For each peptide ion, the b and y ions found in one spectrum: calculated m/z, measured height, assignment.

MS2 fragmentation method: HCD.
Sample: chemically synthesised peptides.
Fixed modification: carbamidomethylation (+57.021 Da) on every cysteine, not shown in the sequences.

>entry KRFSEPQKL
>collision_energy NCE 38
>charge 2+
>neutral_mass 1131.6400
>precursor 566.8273
(260.1969,46) "y2"|(373.2032,19) "b6++"|(437.2325,15) "b7++"|(501.2800,21) "b8++"|(648.3464,100) "b5"
(745.3992,18) "b6"|(873.4577,69) "b7"

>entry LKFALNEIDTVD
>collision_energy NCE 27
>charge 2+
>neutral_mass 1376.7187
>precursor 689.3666
(134.0448,16) "y1"|(233.1132,85) "y2"|(242.1863,35) "b2"|(334.1609,13) "y3"|(389.2547,8) "b3"
(408.7343,7) "b7++"|(449.1878,12) "y4"|(460.2918,24) "b4"|(465.2764,4) "b8++"|(522.7899,24) "b9++"
(562.2719,7) "y5"|(573.3137,65) "b10++"|(622.8479,7) "b11++"|(687.4188,14) "b6"|(691.3145,4) "y6"
(805.3574,4) "y7"|(816.4614,30) "b7"|(918.4415,2) "y8"|(929.5455,37) "b8"|(1044.5724,42) "b9"
(1136.5470,2) "y10"|(1145.6201,100) "b10"|(1244.6885,5) "b11"|(1264.6420,1) "y11"

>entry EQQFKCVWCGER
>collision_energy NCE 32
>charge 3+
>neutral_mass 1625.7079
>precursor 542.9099
(175.1190,16) "y1"|(258.1085,6) "b2"|(261.1105,5) "y4++"|(304.1616,2) "y2"|(354.1501,4) "y5++"
(361.1830,40) "y3"|(386.1670,1) "b3"|(521.2137,100) "y4"|(547.7471,21) "y8++"|(621.2814,14) "y9++"
(685.3106,6) "y10++"|(707.2930,84) "y5"|(806.3614,19) "y6"|(821.3610,4) "b6"|(920.4294,4) "b7"
(966.3920,34) "y7"|(1094.4869,6) "y8"

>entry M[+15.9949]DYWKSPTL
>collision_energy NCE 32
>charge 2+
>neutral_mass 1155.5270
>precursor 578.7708
(132.1019,34) "y1"|(233.1496,28) "y2"|(263.0696,100) "b2"|(330.2024,57) "y3"|(414.1733,4) "b6++"
(417.2344,38) "y4"|(426.1329,82) "b3"|(462.6996,10) "b7++"|(513.2235,5) "b8++"|(545.3293,52) "y5"
(612.2123,20) "b4"|(731.4086,49) "y6"|(740.3073,4) "b5"|(827.3392,30) "b6"|(894.4720,14) "y7"
(924.3920,3) "b7"|(1009.4989,7) "y8"|(1025.4397,8) "b8"

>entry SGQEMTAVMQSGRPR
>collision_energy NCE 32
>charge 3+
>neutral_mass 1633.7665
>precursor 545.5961
(145.0608,13) "b2"|(175.1190,6) "y1"|(272.1717,8) "y2"|(273.1194,11) "b3"|(402.1619,7) "b4"
(416.2163,15) "y7++"|(465.7505,16) "y8++"|(501.2691,37) "y9++"|(551.7929,76) "y10++"|(572.3263,3) "y5"
(617.3132,85) "y11++"|(681.8345,100) "y12++"|(700.3849,3) "y6"|(745.8638,14) "y13++"|(774.3745,12) "y14++"
(831.4254,6) "y7"

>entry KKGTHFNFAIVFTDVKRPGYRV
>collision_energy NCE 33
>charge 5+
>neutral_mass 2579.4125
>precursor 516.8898
(118.0863,15) "y1"|(129.1022,40) "b2++"|(257.1972,2) "b2"|(274.1874,1) "y2"|(276.6663,2) "b5++"
(325.5347,11) "y8+++"|(350.2005,1) "b6++"|(363.8770,2) "y9+++"|(374.2166,3) "y6++"|(397.5595,10) "y10+++"
(407.2219,8) "b7++"|(438.2641,24) "y7++"|(446.5823,10) "y11+++"|(479.6051,2) "y12+++"|(480.7561,22) "b8++"
(487.7983,39) "y8++"|(494.2722,6) "y4"|(516.2747,93) "b9++"|(545.3118,54) "y9++"|(552.3253,6) "b5"
(572.8167,60) "b10++"|(591.3250,11) "y5"|(595.8356,99) "y10++"|(622.3510,19) "b11++"|(669.3699,100) "y11++"
(695.8851,1) "b12++"|(696.3898,2) "b18+++"|(699.3937,2) "b6"|(715.3970,2) "b19+++"|(718.9041,29) "y12++"
(747.4260,2) "y6"|(810.9647,3) "y14++"|(884.4988,1) "y15++"|(1031.5421,5) "b9"|(1144.6262,2) "b10"

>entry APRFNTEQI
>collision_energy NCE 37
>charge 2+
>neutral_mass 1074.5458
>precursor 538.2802
(132.1019,29) "y1"|(169.0972,4) "b2"|(260.1605,9) "y2"|(293.6584,3) "b5++"|(325.1983,16) "b3"
(344.1823,6) "b6++"|(408.7036,3) "b7++"|(472.2667,7) "b4"|(586.3096,42) "b5"|(687.3573,47) "b6"
(816.3999,100) "b7"|(907.4632,2) "y7"|(944.4584,19) "b8"

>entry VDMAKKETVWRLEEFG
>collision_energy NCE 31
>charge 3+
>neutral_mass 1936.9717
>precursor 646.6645
(215.1026,20) "b2"|(223.1077,32) "y2"|(346.1431,7) "b3"|(672.8583,6) "b11++"|(673.3702,6) "b6"
(750.3781,6) "y6"|(793.9216,21) "b13++"|(796.9252,9) "y13++"|(858.4429,100) "b14++"|(862.4454,22) "y14++"
(919.9589,23) "y15++"|(931.9771,8) "b15++"|(936.4574,20) "y7"|(1035.5258,6) "y8"|(1136.5735,6) "y9"
(1265.6161,5) "y10"